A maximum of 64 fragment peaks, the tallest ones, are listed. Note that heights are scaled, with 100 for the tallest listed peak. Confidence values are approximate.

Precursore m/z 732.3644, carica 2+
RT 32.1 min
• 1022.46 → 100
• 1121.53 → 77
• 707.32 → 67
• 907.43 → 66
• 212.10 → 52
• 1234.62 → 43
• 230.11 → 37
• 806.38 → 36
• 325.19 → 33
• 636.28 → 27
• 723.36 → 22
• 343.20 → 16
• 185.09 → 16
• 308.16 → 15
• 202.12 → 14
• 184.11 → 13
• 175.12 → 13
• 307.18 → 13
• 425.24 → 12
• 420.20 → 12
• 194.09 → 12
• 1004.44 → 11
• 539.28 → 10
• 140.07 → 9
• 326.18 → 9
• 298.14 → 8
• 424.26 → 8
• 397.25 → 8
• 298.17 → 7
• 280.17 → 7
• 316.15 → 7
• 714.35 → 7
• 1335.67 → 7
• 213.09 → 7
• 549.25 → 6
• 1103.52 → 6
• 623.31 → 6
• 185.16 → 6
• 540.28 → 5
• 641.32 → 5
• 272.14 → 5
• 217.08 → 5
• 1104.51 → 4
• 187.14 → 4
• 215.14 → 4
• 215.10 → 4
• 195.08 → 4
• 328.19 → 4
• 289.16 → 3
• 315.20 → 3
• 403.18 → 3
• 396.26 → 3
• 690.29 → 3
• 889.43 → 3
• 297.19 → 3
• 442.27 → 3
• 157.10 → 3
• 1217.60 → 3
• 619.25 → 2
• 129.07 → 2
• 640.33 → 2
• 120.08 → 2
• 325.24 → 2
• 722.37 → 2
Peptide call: QTIVDTVASEMNR, near certain, 99%
Modifications: none
Elemental formula: C59H102N18O23S
Error: +3.9 ppm
Cleavages seen: 12 of 12
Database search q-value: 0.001
From protein: Triacylglycerol hydrolase DDHD2 (DDHD2, O94830)
Precursor neutral mass: 1462.714 Da
Ions assigned: 175.12 (y1), 187.14 (TI-28 internal), 202.12 (a2), 212.10 (b2-18), 213.09 (b2-17), 215.10 (VD internal), 215.14 (TI internal), 217.08 (DT internal), 230.11 (b2), 272.14 (y2-17), 289.16 (y2), 298.14 (VDT-18 internal), 315.20 (a3), 316.15 (VDT internal), 325.19 (b3-18), 328.19 (IVD internal), 343.20 (b3), 403.18 (y3-17), 420.20 (y3), 424.26 (b4-18), 425.24 (b4-17), 442.27 (b4), 539.28 (b5-18), 549.25 (y4), 619.25 (y5-17), 636.28 (y5), 640.33 (b6-18), 690.29 (y6-17), 707.32 (y6), 723.36 (prec-18(2+)), 806.38 (y7), 889.43 (y8-18), 907.43 (y8), 1004.44 (y9-18), 1022.46 (y9), 1103.52 (y10-18), 1104.51 (y10-17), 1121.53 (y10), 1234.62 (y11), 1335.67 (y12)

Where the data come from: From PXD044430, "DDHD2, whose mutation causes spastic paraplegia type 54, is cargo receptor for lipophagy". Taxonomy: Homo sapiens. Recorded for this sample: strain: 293T; material: cell lysate; genotype: FLAG-DDHD2 overexpression; treatment: oleic acid; extract: anti-FLAG immunoprecipitation. The protein sample was treated with trypsin for digestion. Acquisition details: instrument Orbitrap Fusion Lumos, fragmentation HCD.